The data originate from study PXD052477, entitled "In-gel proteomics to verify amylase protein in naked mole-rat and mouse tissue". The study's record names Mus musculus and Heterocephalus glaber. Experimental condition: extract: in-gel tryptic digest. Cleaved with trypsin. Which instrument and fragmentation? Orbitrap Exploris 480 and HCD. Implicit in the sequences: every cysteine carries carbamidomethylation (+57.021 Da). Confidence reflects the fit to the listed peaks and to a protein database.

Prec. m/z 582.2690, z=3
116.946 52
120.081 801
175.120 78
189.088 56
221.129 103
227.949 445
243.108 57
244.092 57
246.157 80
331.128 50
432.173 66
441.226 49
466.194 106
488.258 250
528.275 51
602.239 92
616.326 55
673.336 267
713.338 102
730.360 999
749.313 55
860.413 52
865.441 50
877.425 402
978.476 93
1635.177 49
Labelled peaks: 175.120: y1, 246.157: y2, 488.258: y4, 616.326: y5, 673.336: y6, 730.360: y7, 877.425: y8, 978.476: y9, 189.088: b2, 432.173: b4, 713.338: y7-NH3, 860.413: y8-NH3, 602.239: b6-H2O, 749.313: b7-H2O, 243.108: int. QN, 244.092: int. QD, 331.128: int. SQD, 120.081: Imm-F
Sequence: TSQDTSFTFGGQNQAR
How sure: 0.99
Mods: none
Calculated mass: 1743.7812 Da
Precursor error: +2.3 ppm
Explained intensity: 80%
Cleavages seen: 10 of 15
Neutral mass: 1743.785 Da
Order not fixed by the main ion series: T1-S2, Q3-D4, T5-F7, N13-Q14